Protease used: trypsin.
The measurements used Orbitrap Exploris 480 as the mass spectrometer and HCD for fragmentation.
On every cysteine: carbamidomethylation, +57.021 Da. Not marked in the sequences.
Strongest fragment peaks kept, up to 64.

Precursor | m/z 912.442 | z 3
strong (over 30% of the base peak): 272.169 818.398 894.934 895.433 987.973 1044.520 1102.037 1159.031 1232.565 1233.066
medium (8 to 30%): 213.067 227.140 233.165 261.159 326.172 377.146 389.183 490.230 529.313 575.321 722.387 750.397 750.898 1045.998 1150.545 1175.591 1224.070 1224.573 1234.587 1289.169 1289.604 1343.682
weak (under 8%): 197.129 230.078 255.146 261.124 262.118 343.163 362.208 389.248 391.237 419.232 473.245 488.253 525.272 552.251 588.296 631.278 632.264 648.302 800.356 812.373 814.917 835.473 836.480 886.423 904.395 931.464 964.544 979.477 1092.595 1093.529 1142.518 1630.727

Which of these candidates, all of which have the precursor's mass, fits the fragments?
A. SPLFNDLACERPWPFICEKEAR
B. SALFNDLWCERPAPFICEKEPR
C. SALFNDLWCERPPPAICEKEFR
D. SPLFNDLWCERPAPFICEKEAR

Choose B, SALFNDLWCERPAPFICEKEPR.

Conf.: 99%
Interpreted peaks: [(230.078, "internal ND"), (233.165, "internal LF-CO"), (255.146, "y2-NH3"), (261.159, "internal LF"), (262.118, "internal FN"), (272.169, "y2"), (343.163, "internal NDL"), (377.146, "internal FND"), (391.237, "a4"), (419.232, "b4"), (490.230, "internal LFND"), (529.313, "y4"), (588.296, "y9++"), (631.278, "b6-NH3"), (632.264, "internal WCER"), (648.302, "b6"), (750.397, "y12++"), (750.898, "y12++ M+1"), (814.917, "y13++"), (818.398, "y6"), (886.423, "y14-NH3++"), (894.934, "y14++"), (895.433, "y14++ M+1"), (931.464, "y7"), (987.973, "y15++"), (1044.520, "y16++"), (1093.529, "y17-NH3++"), (1102.037, "y17++"), (1150.545, "y18-NH3++"), (1159.031, "y18++"), (1175.591, "y9"), (1224.070, "b20-NH3++"), (1224.573, "b20-NH3++ M+1"), (1232.565, "b20++"), (1233.066, "b20++ M+1"), (1343.682, "y11")]